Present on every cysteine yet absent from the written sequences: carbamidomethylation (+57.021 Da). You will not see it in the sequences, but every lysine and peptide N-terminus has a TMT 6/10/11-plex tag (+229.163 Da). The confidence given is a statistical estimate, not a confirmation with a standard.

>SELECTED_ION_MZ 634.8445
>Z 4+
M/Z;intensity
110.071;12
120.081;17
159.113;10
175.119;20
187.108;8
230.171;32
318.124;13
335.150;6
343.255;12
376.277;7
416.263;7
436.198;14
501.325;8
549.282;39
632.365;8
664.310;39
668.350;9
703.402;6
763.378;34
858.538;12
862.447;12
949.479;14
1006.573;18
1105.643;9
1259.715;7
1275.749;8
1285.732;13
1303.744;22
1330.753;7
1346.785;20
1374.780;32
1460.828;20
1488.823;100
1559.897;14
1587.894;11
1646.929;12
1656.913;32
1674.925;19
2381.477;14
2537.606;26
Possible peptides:
  LTGMAFRVPTANVSVVDLTCR (firm, 99%)
PTMs: only the fixed ones
Chemical formula: C107[13C]4H187N30[15N]O32S2
Calculated mass: 2535.3504 Da
Error: -0.6 ppm
Cleavages seen: 17 of 20
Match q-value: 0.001
Protein match: Glyceraldehyde-3-phosphate dehydrogenase (GAPDH, P04406)
Organism: Homo sapiens
Stretches of unproven order: T2-G3, F6-R7, P9-T10
Annotated peaks: F immonium 120.081; internal VS-CO 159.113; y1 175.119; internal VS 187.108; cleaved tag 230.171; y2-NH3 318.124; y2 335.150; b1 343.255; y3 436.198; b3 501.325; y4 549.282; b4 632.365; y5 664.310; b5 703.402; y6 763.378; y7 862.447; y8 949.479; b7 1006.573; b8 1105.643; a10 1275.749; b10-H2O 1285.732; b10 1303.744; a11 1346.785; b11 1374.780; a12 1460.828; b12 1488.823; a13 1559.897; b13 1587.894; a14 1646.929; b14-H2O 1656.913; b14 1674.925

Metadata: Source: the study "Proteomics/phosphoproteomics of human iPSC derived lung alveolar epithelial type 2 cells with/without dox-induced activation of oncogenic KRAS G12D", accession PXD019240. Source organism: Homo sapiens. The peptides result from digestion with trypsin. The instrument was Q Exactive HF-X. Fragments with a clear isotope pattern were recalculated as singly charged ions.